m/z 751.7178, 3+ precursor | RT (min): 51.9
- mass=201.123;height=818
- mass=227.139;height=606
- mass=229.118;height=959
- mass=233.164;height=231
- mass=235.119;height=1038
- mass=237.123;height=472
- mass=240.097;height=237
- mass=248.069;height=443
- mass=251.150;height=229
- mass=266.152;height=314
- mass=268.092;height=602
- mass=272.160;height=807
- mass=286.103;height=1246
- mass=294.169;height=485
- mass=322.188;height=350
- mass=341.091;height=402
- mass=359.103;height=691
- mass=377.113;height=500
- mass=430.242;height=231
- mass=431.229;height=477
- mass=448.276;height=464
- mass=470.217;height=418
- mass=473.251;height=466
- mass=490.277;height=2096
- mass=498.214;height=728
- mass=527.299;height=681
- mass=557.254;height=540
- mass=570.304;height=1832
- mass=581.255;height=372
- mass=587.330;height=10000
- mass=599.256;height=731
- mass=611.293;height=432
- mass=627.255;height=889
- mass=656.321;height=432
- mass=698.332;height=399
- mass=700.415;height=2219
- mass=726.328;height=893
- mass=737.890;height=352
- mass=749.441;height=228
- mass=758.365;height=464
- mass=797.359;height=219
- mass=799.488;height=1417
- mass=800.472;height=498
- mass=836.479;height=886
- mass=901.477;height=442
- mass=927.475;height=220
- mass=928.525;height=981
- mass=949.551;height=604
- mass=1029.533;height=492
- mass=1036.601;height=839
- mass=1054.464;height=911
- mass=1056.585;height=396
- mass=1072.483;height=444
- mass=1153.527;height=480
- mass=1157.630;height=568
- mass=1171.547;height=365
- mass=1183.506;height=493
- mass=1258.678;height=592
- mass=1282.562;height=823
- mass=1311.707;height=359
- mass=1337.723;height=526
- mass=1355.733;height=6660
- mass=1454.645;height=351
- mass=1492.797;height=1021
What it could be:
1) TAVESC[Carbamidomethyl]IHPTTQEVIPPAFR | very strong
Modifications: carbamidomethylation on C6 | Monoisotopic mass: 2252.1260 Da | Intensity explained: 66% | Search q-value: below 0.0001 | Measured neutral mass: 2252.132 Da
Identified fragments:
587.330,y5
1355.733,y12
700.415,y6
490.277,y4
570.304,y5-NH3
799.488,y7
235.119,int HP
1492.797,y13
928.525,y8
229.118,int VE
201.123,int VE-CO
272.160,b3
498.214,int SC[Carbamidomethyl]IH
359.103,int ESC[Carbamidomethyl]-H2O
1258.678,y11
1157.630,y10
557.254,int PTTQE
1337.723,y12-H2O
377.113,int ESC[Carbamidomethyl]
294.169,y5++
473.251,y4-NH3
248.069,int SC[Carbamidomethyl]
656.321,int PTTQEV
1056.585,y9
737.890,y13-H2O++
322.188,y2
266.152,int PPA
251.150,int IH

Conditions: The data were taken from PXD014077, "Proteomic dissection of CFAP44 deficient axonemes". Sample: Leishmania mexicana MHOM/GT/2001/U1103. Promastigotes extracted with 1% octylglucoside, then 1M NaCl; flagellar skeletons purified by sucrose gradient centrifugation; FASP tryptic digestion; LC-MS/MS on Q Exactive; label-free quantitation (SINQ). The sample: strain: MHOM/GT/2001/U1103 Cas9 T7; material: flagellar skeletons (axonemes) of promastigotes; genotype: parental (Cas9 T7); extract: detergent- and salt-insoluble flagellar skeleton fraction. Digestion of the proteins employed trypsin. For these measurements the instrument was Q Exactive and fragmentation was done by HCD.